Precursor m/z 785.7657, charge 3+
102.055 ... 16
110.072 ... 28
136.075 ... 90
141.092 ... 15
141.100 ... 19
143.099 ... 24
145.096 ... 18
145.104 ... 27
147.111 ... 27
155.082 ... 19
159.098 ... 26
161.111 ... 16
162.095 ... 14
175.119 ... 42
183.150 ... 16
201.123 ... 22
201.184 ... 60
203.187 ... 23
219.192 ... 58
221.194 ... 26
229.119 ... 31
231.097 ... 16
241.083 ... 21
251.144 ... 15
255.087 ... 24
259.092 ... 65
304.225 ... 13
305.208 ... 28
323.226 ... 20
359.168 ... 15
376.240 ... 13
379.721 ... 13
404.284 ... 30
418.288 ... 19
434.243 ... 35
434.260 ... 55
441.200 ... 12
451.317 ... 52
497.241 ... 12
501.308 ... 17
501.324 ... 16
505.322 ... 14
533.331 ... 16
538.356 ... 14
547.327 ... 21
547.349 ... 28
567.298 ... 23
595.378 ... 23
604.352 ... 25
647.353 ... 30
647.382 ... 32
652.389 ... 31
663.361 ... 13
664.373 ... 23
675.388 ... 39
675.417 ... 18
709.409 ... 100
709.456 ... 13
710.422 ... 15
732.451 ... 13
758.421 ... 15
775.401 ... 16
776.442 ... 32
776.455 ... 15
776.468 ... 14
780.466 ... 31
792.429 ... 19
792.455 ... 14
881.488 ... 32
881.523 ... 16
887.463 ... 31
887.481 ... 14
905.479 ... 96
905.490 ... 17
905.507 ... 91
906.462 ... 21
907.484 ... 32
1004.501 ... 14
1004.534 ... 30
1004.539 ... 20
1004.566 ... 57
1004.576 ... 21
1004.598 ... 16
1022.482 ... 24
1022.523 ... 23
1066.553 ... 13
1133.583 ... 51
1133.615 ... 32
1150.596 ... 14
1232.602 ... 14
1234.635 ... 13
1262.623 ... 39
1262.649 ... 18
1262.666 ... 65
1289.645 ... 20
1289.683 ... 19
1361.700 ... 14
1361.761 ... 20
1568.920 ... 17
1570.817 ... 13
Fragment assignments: y1 (451.317), y2 (538.356), y3 (595.378), y4 (652.389), y5 (709.409), y6 (780.466), y7 (881.488), y9^2 (547.327), b1 (434.260), b2 (547.349), b3 (604.352), b4 (675.388), b5 (776.442), b6 (905.490), b7 (1004.566), b8 (1133.615), b9 (1262.649), b10 (1361.700), b5-H2O (758.421), b6-H2O (887.481), imm. E (102.055)
Match: [iTRAQ8plex]-ELGATEVEEVLTAGGGSK[iTRAQ8plex]
Confidence: 0.99
Modifications: an iTRAQ 8-plex tag on the N-terminus and an iTRAQ 8-plex tag on K18 | Precursor mass error: -1.6 ppm | Share of listed intensity explained: 25% | Bonds covered: 17 of 17 | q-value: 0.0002 | Protein match: D-ribulose kinase (Ahy_B03g068051, A0A445A8G4) | Residues: 411-428 | Taxon: Arachis hypogaea | Observed mass: 2354.275 Da | Stretches of unproven order: none

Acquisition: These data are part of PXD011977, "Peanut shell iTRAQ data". Sample from Arachis hypogaea. The sample: run type: fraction series; material: shell; extract: high-pH reversed-phase peptide fraction; itraq channels: mixed treatment conditions. The protease here was trypsin. Spectrometer: TripleTOF 5600.